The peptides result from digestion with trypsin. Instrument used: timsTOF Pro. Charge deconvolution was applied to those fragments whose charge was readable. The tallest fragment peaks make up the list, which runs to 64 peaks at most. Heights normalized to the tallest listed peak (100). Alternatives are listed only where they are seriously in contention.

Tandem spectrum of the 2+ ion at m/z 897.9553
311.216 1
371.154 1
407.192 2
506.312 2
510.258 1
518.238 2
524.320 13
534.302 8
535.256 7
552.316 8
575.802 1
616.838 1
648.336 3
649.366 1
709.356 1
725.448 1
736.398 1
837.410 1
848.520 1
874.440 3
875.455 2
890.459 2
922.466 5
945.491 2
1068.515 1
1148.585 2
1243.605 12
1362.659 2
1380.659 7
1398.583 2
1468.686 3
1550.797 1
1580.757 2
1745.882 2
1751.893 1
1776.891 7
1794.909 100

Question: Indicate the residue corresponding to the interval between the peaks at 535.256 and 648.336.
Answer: The residue matching the gap of 113.080 is leucine or isoleucine (L/I), residue mass 113.084.

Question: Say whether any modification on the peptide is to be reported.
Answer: Negative.

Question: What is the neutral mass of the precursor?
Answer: 1793.896 Da, from (m/z − 1.00728) × 2.

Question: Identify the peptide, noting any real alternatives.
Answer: LTLSHPSDAPQIQEMK
ID confidence: secure

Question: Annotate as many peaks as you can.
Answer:
ion	m/z
y3	407.192
y4	535.256
y5	648.336
y11	1243.605
y12	1380.659
y14	1580.757
b5	552.316
b6	649.366
b7	736.398
b9	922.466
b10++	510.258
y4-NH3	518.238
y12-H2O	1362.659
b5-H2O	534.302
a5	524.320
prec	1794.909
internal-PSDA	371.154

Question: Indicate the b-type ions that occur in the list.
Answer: b5, b6, b7, b9 and b10.

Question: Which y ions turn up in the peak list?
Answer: y3, y4, y5, y11, y12 and y14.

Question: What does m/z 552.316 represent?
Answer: Ion: b5. m/z: 552.316. Corresponds to the first 5 residues (LTLSH), charge 1+.

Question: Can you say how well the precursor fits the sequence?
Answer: Computed m/z 897.9564, giving -1.2 ppm error.